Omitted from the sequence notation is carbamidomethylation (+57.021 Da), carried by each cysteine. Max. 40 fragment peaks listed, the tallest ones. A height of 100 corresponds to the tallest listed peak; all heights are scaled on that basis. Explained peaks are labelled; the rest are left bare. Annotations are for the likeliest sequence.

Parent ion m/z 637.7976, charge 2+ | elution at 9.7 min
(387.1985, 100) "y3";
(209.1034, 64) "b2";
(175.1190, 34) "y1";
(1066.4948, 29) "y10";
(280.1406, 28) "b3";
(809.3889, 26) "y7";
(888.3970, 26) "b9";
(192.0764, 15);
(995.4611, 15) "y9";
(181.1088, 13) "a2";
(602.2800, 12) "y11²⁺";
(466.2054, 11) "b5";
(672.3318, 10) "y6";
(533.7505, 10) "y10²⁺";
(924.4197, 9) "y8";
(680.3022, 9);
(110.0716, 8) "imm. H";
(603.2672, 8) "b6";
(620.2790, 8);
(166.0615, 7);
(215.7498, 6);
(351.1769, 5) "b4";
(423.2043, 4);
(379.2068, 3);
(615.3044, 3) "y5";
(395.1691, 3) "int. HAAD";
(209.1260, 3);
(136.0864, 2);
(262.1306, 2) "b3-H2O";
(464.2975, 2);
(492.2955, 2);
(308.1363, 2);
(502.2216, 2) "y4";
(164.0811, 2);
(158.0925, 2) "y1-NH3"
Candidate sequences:
#1 AHAADHGLDPDR (confidence 0.99)
Calculated monoisotopic mass: 1273.5800 Da
Backbone bonds with an ion: 10 of 11
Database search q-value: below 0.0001
From protein: BD-FAE-like domain-containing protein (FRAAL4242, Q0RHY9)
Position in protein: 162-173
Taxon: Frankia alni
Measured neutral mass: 1273.581 Da

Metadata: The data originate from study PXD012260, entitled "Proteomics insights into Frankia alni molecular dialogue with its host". Taxonomy: Frankia alni ACN14a. Sample details: strain: ACN14a. Proteolysis: trypsin. The peptides were measured on Q Exactive.